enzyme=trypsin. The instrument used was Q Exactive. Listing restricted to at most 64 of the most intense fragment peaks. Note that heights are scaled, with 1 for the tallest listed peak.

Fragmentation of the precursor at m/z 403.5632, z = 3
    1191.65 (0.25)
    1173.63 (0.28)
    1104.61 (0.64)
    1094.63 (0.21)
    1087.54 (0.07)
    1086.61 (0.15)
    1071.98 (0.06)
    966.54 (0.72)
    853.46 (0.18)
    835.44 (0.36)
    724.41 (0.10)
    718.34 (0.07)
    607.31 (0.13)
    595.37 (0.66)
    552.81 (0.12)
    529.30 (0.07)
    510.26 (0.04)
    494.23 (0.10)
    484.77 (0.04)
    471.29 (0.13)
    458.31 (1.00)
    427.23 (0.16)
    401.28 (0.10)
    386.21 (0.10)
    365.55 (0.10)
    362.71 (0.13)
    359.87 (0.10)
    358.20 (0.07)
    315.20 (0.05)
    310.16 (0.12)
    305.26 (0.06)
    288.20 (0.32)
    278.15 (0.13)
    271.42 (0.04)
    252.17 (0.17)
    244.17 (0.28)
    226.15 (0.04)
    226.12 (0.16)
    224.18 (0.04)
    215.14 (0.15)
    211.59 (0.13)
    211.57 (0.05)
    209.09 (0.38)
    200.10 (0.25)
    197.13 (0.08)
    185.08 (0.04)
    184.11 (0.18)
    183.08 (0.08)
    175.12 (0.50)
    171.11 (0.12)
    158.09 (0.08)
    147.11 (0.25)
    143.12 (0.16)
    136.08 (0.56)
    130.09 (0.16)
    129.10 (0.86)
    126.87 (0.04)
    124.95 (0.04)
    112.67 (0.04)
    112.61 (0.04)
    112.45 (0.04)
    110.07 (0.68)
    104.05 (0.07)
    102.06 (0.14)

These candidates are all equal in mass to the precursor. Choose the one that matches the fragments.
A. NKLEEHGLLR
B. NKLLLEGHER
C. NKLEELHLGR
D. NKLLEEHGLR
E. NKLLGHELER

Choice A (NKLEEHGLLR).

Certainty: near certain
Fragment matches:
mz,ion
102.06,Imm-E
110.07,Imm-H
143.12,int. GL-CO
158.09,y1-NH3
171.11,int. GL
175.12,y1
226.12,b2-NH3
288.20,y2
362.71,y6++
365.55,y9+++
401.28,y3
427.23,y7++
458.31,y4
595.37,y5
724.41,y6
835.44,y7-H2O
853.46,y7
966.54,y8
1094.63,y9